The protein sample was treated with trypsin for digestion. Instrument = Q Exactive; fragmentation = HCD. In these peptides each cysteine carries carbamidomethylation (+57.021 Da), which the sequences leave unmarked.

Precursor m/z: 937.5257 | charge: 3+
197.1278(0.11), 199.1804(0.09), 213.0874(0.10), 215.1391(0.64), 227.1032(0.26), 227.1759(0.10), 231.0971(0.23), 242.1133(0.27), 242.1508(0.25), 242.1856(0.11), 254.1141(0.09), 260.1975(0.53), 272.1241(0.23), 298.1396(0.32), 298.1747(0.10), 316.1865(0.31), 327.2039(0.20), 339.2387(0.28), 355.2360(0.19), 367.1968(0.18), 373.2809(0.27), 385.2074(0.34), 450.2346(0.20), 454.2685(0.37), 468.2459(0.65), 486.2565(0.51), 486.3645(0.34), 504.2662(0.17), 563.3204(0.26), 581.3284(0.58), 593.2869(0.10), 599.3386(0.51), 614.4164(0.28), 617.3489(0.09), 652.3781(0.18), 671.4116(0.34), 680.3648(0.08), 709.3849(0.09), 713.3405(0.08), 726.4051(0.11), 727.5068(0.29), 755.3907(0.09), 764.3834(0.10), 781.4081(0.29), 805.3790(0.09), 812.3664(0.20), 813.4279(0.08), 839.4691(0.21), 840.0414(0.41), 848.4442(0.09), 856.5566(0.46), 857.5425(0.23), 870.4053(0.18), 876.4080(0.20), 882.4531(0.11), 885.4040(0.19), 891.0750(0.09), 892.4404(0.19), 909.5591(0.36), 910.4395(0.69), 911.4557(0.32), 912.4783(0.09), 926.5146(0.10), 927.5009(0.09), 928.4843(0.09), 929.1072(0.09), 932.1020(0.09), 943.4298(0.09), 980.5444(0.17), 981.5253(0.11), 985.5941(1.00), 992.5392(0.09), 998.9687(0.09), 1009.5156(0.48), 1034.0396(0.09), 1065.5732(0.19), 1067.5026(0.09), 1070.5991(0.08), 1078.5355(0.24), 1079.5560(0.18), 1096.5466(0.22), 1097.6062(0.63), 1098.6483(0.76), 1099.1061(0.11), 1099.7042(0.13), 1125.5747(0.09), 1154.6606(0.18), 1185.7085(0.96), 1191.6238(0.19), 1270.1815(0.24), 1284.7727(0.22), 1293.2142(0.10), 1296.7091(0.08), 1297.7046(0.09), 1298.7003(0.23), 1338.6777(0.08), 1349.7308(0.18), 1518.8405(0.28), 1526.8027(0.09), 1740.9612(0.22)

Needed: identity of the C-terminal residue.
Lysine, K.

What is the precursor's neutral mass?
It is 2809.555 Da, since (m/z − 1.00728) × 3 gives that value.

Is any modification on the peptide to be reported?
No, none.

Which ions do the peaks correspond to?
mz,ion
985.59,y8
1185.71,y10
215.14,b2
1097.61,y19^2
260.20,y2
599.34,b6-H2O
486.26,b5-H2O
856.56,y7
454.27,int(PIKD)
486.36,y4
385.21,b4-H2O
316.19,b3
727.51,y6
614.42,y5
339.24,int(PIK)
373.28,y3
1298.70,y23^2
1740.96,y15
1284.77,y11
355.24,int(LQL)
504.27,b5
197.13,b2-H2O
242.19,y2-H2O
298.17,b3-H2O
1034.04,b19-NH3^2
928.48,y16^2
992.54,y17^2
1297.70,b12 isotope
848.44,b16-NH3^2
755.39,b14-NH3^2
1526.80,b14
617.35,b6
1070.60,b10
680.36,int(PIKDPE)
1296.71,b12
813.43,b15^2

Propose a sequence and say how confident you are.
- TITSTIPIKDPETEVSIEELQLLIK | high, 99%